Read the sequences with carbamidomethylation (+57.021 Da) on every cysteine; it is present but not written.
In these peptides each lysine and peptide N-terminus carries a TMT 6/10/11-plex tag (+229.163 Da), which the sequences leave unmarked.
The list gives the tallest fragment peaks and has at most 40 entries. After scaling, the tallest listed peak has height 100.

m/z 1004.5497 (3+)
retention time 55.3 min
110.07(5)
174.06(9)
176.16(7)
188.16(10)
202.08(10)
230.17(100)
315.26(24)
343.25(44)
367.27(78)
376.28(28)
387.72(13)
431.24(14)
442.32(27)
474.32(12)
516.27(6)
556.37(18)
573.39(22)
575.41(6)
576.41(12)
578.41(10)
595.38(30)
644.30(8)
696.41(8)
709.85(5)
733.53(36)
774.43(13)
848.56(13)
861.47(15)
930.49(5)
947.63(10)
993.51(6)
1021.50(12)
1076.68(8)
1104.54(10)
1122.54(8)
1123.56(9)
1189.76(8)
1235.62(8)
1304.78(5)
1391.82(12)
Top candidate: LVNW(diox)SCTLNSAISDIEVDKK (fairly confident, 90%)
Explained intensity: 81%
Bonds covered: 16 of 19
Source protein: Valine--tRNA ligase (Vars1, Q9Z1Q9)
Position in protein: 473-492
Organism: Mus musculus
Measured neutral mass: 3010.627 Da
Assigned peaks: 376.28 is y1, 733.53 is y2, 367.27 is y2(2+), 848.56 is y3, 947.63 is y4, 474.32 is y4(2+), 1076.68 is y5, 1189.76 is y6, 595.38 is y6(2+), 1304.78 is y7, 1391.82 is y8, 696.41 is y8(2+), 343.25 is b1, 442.32 is b2, 556.37 is b3, 774.43 is b4, 861.47 is b5, 1021.50 is b6, 1122.54 is b7, 1235.62 is b8, 1104.54 is b7-H2O, 315.26 is a1, 993.51 is a6, 202.08 is internal-NS, 230.17 is intact tag, 1123.56 is b7 iso1

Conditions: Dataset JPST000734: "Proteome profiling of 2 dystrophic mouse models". The sample material stems from Mus musculus. Sample conditions: strain: C57BL/6 background; material: tibialis anterior muscle; health: mixed: healthy and Duchenne muscular dystrophy models; time: 16 weeks of age; multiplexed genotypes: wild type, mdx, mdx52 (3 mice each); fraction: IEF fraction 66. The proteins had been digested by trypsin. Instrument: Q Exactive (fragmentation by HCD).